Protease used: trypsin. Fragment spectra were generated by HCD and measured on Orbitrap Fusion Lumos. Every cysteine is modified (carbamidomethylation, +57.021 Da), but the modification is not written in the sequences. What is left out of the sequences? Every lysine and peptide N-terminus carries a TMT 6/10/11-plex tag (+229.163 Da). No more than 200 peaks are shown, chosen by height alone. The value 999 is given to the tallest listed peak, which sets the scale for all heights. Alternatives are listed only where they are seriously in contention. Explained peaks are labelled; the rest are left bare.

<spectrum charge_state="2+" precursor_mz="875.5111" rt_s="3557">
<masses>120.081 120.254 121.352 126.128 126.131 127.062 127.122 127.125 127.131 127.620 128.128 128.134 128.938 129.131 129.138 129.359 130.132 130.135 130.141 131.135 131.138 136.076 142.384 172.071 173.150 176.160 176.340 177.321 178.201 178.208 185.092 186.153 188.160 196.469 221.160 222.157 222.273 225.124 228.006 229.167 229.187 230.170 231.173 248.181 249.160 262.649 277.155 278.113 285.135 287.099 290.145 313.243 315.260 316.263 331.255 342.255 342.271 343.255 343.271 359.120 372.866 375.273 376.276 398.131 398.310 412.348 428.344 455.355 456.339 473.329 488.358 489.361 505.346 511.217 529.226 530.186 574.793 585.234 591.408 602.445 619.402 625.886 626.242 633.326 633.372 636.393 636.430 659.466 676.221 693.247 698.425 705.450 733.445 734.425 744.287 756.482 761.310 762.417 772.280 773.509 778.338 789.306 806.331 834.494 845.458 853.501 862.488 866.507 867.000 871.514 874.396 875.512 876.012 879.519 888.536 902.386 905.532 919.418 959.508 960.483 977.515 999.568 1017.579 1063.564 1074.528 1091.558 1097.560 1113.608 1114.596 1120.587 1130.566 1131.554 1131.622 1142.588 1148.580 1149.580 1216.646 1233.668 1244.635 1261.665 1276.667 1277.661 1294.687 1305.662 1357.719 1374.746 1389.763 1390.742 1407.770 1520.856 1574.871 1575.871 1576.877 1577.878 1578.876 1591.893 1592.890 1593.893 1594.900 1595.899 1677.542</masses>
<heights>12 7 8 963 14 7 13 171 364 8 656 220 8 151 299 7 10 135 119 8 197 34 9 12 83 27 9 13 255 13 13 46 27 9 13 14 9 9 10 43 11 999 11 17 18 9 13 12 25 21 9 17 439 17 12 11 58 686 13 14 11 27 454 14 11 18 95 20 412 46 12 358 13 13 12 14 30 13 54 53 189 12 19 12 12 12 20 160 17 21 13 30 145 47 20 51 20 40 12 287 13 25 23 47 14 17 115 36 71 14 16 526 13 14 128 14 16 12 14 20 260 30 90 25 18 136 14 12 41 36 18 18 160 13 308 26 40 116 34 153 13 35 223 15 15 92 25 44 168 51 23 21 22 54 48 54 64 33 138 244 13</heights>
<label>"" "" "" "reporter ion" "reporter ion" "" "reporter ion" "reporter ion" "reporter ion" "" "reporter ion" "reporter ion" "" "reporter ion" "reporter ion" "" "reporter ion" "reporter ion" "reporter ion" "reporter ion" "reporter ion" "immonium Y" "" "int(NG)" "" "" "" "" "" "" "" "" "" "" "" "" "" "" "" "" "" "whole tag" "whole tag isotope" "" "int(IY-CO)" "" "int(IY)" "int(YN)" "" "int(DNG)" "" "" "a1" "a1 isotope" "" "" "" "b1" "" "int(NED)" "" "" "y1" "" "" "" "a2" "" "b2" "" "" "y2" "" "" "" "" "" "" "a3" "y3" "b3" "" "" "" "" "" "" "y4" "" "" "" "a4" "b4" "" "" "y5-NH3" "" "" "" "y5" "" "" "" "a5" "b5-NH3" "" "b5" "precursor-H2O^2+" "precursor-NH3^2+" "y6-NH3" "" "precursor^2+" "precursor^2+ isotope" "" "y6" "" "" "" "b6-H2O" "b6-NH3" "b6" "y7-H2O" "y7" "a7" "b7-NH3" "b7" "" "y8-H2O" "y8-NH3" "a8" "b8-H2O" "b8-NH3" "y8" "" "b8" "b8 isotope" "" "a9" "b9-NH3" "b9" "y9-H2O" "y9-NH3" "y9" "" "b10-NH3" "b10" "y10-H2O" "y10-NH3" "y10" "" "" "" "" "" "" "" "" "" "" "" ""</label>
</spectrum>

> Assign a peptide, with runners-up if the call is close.
IIYNEDNGIIK (firm)